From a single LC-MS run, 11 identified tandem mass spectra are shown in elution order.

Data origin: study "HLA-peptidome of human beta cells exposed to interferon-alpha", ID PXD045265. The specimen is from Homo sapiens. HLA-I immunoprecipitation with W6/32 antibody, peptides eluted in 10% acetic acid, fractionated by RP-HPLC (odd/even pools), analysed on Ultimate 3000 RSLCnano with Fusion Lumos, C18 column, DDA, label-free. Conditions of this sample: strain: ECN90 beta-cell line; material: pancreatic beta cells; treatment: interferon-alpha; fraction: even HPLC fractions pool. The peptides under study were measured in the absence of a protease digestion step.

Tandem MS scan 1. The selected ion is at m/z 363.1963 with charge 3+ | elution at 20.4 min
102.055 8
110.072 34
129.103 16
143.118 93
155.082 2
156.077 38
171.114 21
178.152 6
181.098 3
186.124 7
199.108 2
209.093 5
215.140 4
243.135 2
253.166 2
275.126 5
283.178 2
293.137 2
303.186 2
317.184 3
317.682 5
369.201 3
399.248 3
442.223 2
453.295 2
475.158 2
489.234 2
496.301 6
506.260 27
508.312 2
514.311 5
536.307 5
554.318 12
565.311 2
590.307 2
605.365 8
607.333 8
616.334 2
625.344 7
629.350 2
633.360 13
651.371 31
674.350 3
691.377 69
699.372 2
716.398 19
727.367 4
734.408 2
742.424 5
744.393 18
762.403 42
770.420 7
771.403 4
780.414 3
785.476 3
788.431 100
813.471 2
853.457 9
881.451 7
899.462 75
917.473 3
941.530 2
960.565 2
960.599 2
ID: GLEPGKGRHH
Probability: 99%
Runners-up: -
Theoretical neutral mass: 1086.5683 Da
Cleavages seen: 7 of 9
Residues the ladder does not order: G1-L2, G7-R8
Ions assigned: 102.055 [E immonium] | 110.072 [H immonium] | 143.118 [a_2] | 155.082 [int(PG)] | 156.077 [y_1] | 171.114 [b_2] | 186.124 [int(GK)] | 215.140 [int(LE-CO)] | 243.135 [int(LE)] | 275.126 [y_2-H2O] | 283.178 [int(PGK)] | 293.137 [y_2] | 317.682 [y_5²⁺] | 399.248 [int(GKGR)] | 489.234 [y_4-NH3] | 496.301 [int(PGKGR)] | 506.260 [y_4] | 633.360 [int(PGKGRH)] | 674.350 [y_6-NH3] | 691.377 [y_6] | 771.403 [y_7-NH3] | 788.431 [y_7] | 899.462 [y_8-H2O] | 917.473 [y_8]

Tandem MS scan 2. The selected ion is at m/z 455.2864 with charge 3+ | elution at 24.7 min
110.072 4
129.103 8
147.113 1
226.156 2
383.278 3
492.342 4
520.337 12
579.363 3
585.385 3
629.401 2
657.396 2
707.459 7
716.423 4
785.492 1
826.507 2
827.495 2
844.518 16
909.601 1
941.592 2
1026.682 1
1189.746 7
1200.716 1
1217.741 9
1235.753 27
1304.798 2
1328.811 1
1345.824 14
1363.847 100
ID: RLLHHKRIYK
Probability: 99%
Runners-up: -
Theoretical neutral mass: 1362.8361 Da
Cleavages seen: 6 of 9
Residues the ladder does not order: R1-L3, I8-Y9
Ions assigned: 110.072 [H immonium] | 129.103 [y_1-H2O] | 147.113 [y_1] | 383.278 [b_3] | 492.342 [a_4] | 520.337 [b_4] | 579.363 [y_4] | 629.401 [a_5] | 657.396 [b_5] | 707.459 [y_5] | 785.492 [b_6] | 827.495 [y_6-NH3] | 844.518 [y_6] | 941.592 [b_7] | 1189.746 [a_9] | 1200.716 [b_9-NH3] | 1217.741 [b_9] | 1363.847 [precursor]

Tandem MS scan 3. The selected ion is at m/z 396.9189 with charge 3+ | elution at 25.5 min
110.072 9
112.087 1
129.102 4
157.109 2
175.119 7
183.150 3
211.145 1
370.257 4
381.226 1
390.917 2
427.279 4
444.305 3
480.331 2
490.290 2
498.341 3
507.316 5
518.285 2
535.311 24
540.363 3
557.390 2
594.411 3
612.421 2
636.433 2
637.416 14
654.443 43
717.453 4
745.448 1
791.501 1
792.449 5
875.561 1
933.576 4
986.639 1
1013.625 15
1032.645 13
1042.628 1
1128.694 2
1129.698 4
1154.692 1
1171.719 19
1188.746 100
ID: RVAAHPILRR
Probability: 99%
Runners-up: -
Theoretical neutral mass: 1187.7363 Da
Cleavages seen: 7 of 9
Residues the ladder does not order: L8-R9
Ions assigned: 110.072 [H immonium] | 112.087 [R-NH3 immonium] | 157.109 [y_1-H2O] | 175.119 [y_1] | 183.150 [int(PI-CO)] | 211.145 [int(PI)] | 381.226 [b_4-NH3] | 390.917 [precursor-H2O³⁺] | 427.279 [y_3-NH3] | 444.305 [y_3] | 480.331 [int(PILR)] | 507.316 [a_5] | 518.285 [b_5-NH3] | 535.311 [b_5] | 540.363 [y_4-NH3] | 557.390 [y_4] | 637.416 [y_5-NH3] | 654.443 [y_5] | 717.453 [a_7] | 745.448 [b_7] | 791.501 [y_6] | 933.576 [y_8] | 1032.645 [y_9] | 1188.746 [precursor]

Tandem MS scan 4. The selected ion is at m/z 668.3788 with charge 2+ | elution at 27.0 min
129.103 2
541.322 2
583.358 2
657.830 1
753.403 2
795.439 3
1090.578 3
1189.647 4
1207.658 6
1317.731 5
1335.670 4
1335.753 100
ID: RLRDPDSHIVK
Probability: 90%
Runners-up: -
Theoretical neutral mass: 1334.7419 Da
Cleavages seen: 4 of 10
Residues the ladder does not order: R1-D4, P5-D6, S7-I9
Ions assigned: 129.103 [y_1-H2O] | 541.322 [b_4] | 583.358 [y_5] | 753.403 [b_6] | 795.439 [y_7] | 1090.578 [b_9] | 1189.647 [b_10] | 1335.753 [precursor]

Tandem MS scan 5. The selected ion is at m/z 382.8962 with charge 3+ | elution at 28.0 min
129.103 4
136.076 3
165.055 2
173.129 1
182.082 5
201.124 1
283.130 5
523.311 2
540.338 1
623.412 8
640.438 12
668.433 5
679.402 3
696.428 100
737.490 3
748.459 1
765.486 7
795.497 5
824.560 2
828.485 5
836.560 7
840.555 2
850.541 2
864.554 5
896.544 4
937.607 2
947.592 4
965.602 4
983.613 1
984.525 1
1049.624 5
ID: RRINPKISY
Probability: 90%
Runners-up: -
Theoretical neutral mass: 1145.6669 Da
Cleavages seen: 3 of 8
Residues the ladder does not order: R1-N4, P5-K6, I7-S8
Ions assigned: 136.076 [Y immonium] | 182.082 [y_1] | 523.311 [b_4-NH3] | 540.338 [b_4] | 737.490 [a_6] | 748.459 [b_6-NH3] | 765.486 [b_6] | 937.607 [a_8] | 947.592 [b_8-H2O] | 965.602 [b_8]

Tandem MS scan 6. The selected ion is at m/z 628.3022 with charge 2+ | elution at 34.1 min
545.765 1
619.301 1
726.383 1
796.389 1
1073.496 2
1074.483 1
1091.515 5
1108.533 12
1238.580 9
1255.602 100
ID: RRFHESYNF
Probability: 90%
Runners-up: -
Theoretical neutral mass: 1254.5894 Da
Cleavages seen: 2 of 8
Residues the ladder does not order: R1-E5, S6-N8
Ions assigned: 545.765 [b_8²⁺] | 619.301 [precursor-H2O²⁺] | 726.383 [b_5] | 796.389 [b_6-NH3] | 1073.496 [b_8-NH3] | 1255.602 [precursor]

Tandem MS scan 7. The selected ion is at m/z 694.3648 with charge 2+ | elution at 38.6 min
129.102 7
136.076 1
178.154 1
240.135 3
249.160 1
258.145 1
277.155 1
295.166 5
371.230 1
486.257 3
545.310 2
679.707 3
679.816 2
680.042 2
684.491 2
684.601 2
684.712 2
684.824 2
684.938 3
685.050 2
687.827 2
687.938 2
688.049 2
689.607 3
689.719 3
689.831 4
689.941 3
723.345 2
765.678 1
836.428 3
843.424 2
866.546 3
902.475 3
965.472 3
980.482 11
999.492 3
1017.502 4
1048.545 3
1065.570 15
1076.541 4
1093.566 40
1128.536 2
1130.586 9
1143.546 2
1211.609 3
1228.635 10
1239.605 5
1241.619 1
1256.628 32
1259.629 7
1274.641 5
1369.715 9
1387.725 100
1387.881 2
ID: KEIDKNDHLYI
Probability: 99%
Runners-up: -
Theoretical neutral mass: 1386.7143 Da
Cleavages seen: 8 of 10
Residues the ladder does not order: K5-D7
Ions assigned: 136.076 [Y immonium] | 240.135 [b_2-H2O] | 258.145 [b_2] | 277.155 [y_2-H2O] | 295.166 [y_2] | 371.230 [b_3] | 486.257 [b_4] | 545.310 [y_4] | 843.424 [b_7] | 902.475 [y_7] | 980.482 [b_8] | 999.492 [y_8-H2O] | 1017.502 [y_8] | 1065.570 [a_9] | 1076.541 [b_9-NH3] | 1093.566 [b_9] | 1130.586 [y_9] | 1228.635 [a_10] | 1239.605 [b_10-NH3] | 1241.619 [y_10-H2O] | 1256.628 [b_10] | 1259.629 [y_10] | 1387.725 [precursor]

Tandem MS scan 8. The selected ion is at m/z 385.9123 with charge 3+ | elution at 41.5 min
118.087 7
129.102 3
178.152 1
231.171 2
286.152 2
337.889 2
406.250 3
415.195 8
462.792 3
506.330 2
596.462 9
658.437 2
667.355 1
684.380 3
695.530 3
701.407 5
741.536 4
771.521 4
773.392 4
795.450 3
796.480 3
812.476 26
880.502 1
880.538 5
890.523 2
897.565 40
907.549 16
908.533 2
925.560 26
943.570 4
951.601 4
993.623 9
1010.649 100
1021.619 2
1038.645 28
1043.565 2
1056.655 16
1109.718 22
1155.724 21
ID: REELRKLLV
Probability: 99%
Runners-up: -
Theoretical neutral mass: 1154.7135 Da
Cleavages seen: 6 of 8
Residues the ladder does not order: R1-E2, L4-R5
Ions assigned: 118.087 [y_1] | 231.171 [y_2] | 286.152 [b_2] | 415.195 [b_3] | 667.355 [b_5-NH3] | 684.380 [b_5] | 741.536 [y_6] | 795.450 [b_6-NH3] | 812.476 [b_6] | 897.565 [a_7] | 907.549 [b_7-H2O] | 908.533 [b_7-NH3] | 925.560 [b_7] | 1010.649 [a_8] | 1021.619 [b_8-NH3] | 1038.645 [b_8] | 1155.724 [precursor]

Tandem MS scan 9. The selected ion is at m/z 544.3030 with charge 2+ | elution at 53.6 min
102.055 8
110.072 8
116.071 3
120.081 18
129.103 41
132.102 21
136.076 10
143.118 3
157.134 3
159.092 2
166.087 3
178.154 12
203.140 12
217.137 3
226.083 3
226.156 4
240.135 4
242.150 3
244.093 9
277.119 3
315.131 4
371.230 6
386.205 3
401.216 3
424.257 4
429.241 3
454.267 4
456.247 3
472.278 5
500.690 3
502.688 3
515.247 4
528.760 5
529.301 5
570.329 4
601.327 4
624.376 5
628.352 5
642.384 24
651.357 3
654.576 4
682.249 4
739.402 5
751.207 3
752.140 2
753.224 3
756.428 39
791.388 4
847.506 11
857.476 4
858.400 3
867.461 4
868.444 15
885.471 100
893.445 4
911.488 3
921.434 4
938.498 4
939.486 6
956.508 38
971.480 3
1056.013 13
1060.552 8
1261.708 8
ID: KELTGLNEAL
Probability: 99%
Runners-up: -
Theoretical neutral mass: 1086.5921 Da
Cleavages seen: 7 of 9
Residues the ladder does not order: K1-L3
Ions assigned: 102.055 [E immonium] | 132.102 [y_1] | 203.140 [y_2] | 226.083 [int(NE-H2O)] | 240.135 [b_2-H2O] | 244.093 [int(NE)] | 315.131 [int(NEA)] | 371.230 [b_3] | 386.205 [int(TGLN)] | 454.267 [b_4-H2O] | 472.278 [b_4] | 529.301 [b_5] | 624.376 [b_6-H2O] | 642.384 [b_6] | 739.402 [b_7-NH3] | 756.428 [b_7] | 857.476 [a_8] | 867.461 [b_8-H2O] | 868.444 [b_8-NH3] | 885.471 [b_8] | 938.498 [b_9-H2O] | 939.486 [b_9-NH3] | 956.508 [b_9]

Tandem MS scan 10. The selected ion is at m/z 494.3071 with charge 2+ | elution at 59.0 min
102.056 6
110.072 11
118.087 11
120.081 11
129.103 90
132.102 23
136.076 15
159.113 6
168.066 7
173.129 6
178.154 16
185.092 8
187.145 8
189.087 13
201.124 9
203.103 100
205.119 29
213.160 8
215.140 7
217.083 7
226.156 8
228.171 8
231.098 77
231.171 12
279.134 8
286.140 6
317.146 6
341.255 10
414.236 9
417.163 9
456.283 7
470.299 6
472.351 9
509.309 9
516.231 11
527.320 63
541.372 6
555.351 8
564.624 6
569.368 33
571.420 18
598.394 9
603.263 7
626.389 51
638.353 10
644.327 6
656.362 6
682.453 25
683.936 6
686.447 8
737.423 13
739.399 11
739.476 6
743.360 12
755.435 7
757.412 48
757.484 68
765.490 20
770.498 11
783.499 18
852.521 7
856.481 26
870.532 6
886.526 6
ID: KEVLVLTSV
Probability: 90%
Runners-up: -
Theoretical neutral mass: 986.6012 Da
Cleavages seen: 5 of 8
Residues the ladder does not order: K1-L4
Ions assigned: 102.056 [E immonium] | 118.087 [y_1] | 205.119 [y_2] | 470.299 [b_4] | 541.372 [a_5] | 569.368 [b_5] | 682.453 [b_6] | 765.490 [b_7-H2O] | 783.499 [b_7] | 852.521 [b_8-H2O] | 870.532 [b_8]

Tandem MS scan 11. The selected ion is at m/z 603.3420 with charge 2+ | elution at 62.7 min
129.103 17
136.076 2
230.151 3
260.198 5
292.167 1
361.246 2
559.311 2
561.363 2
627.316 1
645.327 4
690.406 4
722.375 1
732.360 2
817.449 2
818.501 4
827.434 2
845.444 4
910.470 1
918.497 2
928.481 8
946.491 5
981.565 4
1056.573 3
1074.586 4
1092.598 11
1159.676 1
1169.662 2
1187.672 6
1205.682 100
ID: [Gln->pyro-Glu]-QLYKESLTKL
Probability: 99%
Runners-up: -
Theoretical neutral mass: 1204.6703 Da
Cleavages seen: 8 of 9
Residues the ladder does not order: Q1-L2
Ions assigned: 136.076 [Y immonium] | 260.198 [y_2] | 361.246 [y_3] | 561.363 [y_5] | 627.316 [b_5-H2O] | 645.327 [b_5] | 690.406 [y_6] | 732.360 [b_6] | 817.449 [a_7] | 818.501 [y_7] | 827.434 [b_7-H2O] | 845.444 [b_7] | 918.497 [a_8] | 928.481 [b_8-H2O] | 946.491 [b_8] | 981.565 [y_8] | 1056.573 [b_9-H2O] | 1074.586 [b_9] | 1205.682 [precursor]